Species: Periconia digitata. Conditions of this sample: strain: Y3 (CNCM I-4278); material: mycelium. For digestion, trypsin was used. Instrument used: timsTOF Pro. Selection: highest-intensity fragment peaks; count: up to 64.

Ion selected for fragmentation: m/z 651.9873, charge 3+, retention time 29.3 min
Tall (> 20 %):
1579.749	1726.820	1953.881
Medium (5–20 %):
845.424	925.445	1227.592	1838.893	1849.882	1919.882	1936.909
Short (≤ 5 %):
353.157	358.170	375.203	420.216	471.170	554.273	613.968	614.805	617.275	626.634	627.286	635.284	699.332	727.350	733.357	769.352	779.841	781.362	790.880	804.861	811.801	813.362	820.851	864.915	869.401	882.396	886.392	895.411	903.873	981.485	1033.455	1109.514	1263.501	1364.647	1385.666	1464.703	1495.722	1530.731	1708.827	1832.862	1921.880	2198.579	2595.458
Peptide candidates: {"NLFNTHPGLDPITEEEK": "strong"}
Modified residues: none | Calculated mass: 1952.9480 Da | Error: -4.0 ppm | Explained intensity: 55% | Cleavages seen: 8 of 16 | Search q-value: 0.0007 | Protein match: Fimbrin (PDIGIT_LOCUS8514, A0A9W4XKY7) | Precursor neutral mass: 1952.940 Da | Order not shown by the fragments: P7-D10, P11-I12, T13-K17
Fragment ions: 635.284 is y5 | 845.424 is y7 | 1227.592 is y11 | 1364.647 is y12 | 733.357 is y13++ | 1579.749 is y14 | 1726.820 is y15 | 613.968 is y16+++ | 375.203 is b3 | 727.350 is b6 | 1109.514 is b10 | 617.275 is y5-H2O | 781.362 is y14-H2O++ | 1708.827 is y15-H2O | 358.170 is b3-NH3 | 895.411 is b16-H2O++ | 353.157 is int. NTH